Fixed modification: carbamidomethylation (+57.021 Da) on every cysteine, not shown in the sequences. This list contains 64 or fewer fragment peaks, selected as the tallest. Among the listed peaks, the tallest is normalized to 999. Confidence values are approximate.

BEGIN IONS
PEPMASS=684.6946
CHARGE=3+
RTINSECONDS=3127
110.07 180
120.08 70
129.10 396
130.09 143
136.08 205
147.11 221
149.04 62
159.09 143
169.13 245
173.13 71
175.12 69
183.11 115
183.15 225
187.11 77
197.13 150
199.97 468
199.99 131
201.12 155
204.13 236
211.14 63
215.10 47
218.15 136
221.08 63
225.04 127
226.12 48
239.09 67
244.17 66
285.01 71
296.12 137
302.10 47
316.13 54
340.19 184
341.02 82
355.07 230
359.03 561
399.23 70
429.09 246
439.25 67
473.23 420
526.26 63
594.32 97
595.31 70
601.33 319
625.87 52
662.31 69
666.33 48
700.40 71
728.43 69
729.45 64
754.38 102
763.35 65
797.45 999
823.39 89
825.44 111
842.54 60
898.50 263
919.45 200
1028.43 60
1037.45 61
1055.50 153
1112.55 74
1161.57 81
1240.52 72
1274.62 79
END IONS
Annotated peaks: {"y1": 147.11, "y2": 204.13, "y5": 473.23, "y6": 601.33, "y7": 700.40, "y8": 797.45, "y8^2": 399.23, "y9": 898.50, "b2": 197.13, "b4": 439.25, "b6": 754.38, "b9": 1055.50, "y1-H2O": 129.10, "y1-NH3": 130.09, "y2-NH3": 187.11, "b7-H2O": 823.39, "a2": 169.13, "int. PIE": 340.19, "int. PIEW": 526.26, "int. PVKGPD": 594.32, "W immonium": 159.09}
Proposed peptide: VPIEWESVDVTPVKGPDGK
Reliability: 99%
Not ruled out: none
Molecular formula: C93H146N22O30; Precursor mass error: +2.2 ppm; Intensity explained: 47%; From protein: Isocitrate dehydrogenase [NAD] subunit, mitochondrial (409292, A0A7M7GW58); Measured neutral mass: 2051.062 Da; Residues the ladder does not order: V1-P2, I3-E4, W5-E6, S7-D9, G15-D17

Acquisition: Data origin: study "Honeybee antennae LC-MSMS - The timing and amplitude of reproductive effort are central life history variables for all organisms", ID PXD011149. The sample analysed here came from Apis mellifera. The peptides come from proteins digested with trypsin. Acquired on Q Exactive.